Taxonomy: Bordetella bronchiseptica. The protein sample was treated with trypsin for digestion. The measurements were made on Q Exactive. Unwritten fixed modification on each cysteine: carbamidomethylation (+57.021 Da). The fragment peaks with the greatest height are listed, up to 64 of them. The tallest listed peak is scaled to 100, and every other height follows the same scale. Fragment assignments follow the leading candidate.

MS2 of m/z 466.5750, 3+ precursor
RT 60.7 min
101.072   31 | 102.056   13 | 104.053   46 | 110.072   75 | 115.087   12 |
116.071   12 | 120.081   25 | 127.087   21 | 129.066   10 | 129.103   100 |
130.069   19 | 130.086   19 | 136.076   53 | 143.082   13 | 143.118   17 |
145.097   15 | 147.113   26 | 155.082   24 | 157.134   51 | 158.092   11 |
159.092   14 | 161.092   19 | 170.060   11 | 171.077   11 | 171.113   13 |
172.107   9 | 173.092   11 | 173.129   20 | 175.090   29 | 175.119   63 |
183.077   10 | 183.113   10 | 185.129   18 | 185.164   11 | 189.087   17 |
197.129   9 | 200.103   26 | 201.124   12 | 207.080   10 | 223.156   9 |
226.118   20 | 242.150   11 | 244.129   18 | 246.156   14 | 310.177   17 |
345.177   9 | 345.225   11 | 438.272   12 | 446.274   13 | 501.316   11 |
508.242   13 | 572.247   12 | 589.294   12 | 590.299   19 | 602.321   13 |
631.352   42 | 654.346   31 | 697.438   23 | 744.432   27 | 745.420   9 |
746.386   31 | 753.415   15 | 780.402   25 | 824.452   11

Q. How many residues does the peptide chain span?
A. The peptide has 13 residues.

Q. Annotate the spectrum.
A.
Q immonium: 101.072
M immonium: 104.053
y1-H2O: 129.103
y1-NH3: 130.086
Y immonium: 136.076
y1: 147.113
a2: 175.090
y2: 310.177
y3: 438.272
y5: 654.346
y6: 753.415
y7: 824.452

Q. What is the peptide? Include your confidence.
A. {"MAQATAAVTDKYK": "almost certain"}

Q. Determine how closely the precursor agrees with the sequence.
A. A theoretical m/z of 466.5746 puts the error at +0.8 ppm.

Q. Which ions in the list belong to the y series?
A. y1, y2, y3, y5, y6 and y7.

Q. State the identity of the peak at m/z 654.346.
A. At m/z 654.346 the ion is y5, which denotes the last 5 residues (TDKYK), charge 1+.